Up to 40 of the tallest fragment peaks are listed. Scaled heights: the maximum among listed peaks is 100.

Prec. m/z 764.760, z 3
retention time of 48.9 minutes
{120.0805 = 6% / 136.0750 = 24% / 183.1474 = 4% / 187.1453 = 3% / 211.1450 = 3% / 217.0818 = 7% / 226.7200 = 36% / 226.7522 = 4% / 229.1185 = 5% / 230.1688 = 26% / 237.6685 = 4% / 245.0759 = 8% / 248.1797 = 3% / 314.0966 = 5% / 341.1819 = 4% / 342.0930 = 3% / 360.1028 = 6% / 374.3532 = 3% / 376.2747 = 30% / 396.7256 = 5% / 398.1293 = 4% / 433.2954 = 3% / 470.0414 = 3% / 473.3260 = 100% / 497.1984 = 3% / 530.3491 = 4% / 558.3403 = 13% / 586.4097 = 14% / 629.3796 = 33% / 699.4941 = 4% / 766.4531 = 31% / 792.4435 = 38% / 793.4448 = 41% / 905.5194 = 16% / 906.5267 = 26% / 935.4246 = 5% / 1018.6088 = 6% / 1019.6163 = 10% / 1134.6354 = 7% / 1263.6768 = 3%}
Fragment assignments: 136.0750 (Imm-Y) | 183.1474 (internal-LP-CO) | 211.1450 (internal-LP) | 217.0818 (internal-DT) | 229.1185 (internal-LD) | 230.1688 (tag ion) | 245.0759 (internal-DE) | 342.0930 (internal-DED-H2O) | 360.1028 (internal-DED) | 376.2747 (y1) | 473.3260 (y2) | 530.3491 (a4) | 558.3403 (b4) | 586.4097 (y3) | 629.3796 (b5) | 699.4941 (y4) | 792.4435 (b6) | 905.5194 (b7) | 1018.6088 (b8)
Plausible peptides: {"[+229.1629]-TGGLAYLLDEDDTLLPK[+229.1629]": "99%"}
Chemical formula: C98[13C]8H172N20[15N]2O33; Calculated mass: 2291.2666 Da; Matched intensity: 62%; Bonds covered: 9 of 16; Residues whose order the peaks leave open: T1-L4, D9-T13

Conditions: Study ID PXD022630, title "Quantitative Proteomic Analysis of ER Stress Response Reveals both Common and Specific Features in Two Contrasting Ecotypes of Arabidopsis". Sample species: Arabidopsis thaliana. Sample conditions: material: whole seedlings. Digestion protease: trypsin. For these measurements the instrument was Q Exactive and fragmentation was done by HCD.